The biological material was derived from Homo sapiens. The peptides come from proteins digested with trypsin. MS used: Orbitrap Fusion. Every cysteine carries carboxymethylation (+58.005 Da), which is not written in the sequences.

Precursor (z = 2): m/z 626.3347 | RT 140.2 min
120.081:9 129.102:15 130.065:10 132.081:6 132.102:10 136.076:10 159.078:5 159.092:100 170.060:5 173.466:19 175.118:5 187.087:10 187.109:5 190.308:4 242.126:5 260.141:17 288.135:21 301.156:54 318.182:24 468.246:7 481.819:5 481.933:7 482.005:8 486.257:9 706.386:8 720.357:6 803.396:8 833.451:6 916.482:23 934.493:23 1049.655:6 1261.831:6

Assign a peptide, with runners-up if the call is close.
LDKESFLTWL (confidence 99%)

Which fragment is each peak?
132.102 y1, 318.182 y2, 486.257 b4, 720.357 b6, 833.451 b7, 934.493 b8, 468.246 b4-H2O, 916.482 b8-H2O, 260.141 int. TW-CO, 288.135 int. TW, 120.081 Imm-F, 159.092 Imm-W

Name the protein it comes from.
Transcriptional coactivator YAP1 (YAP1, P46937), residues 495 to 504.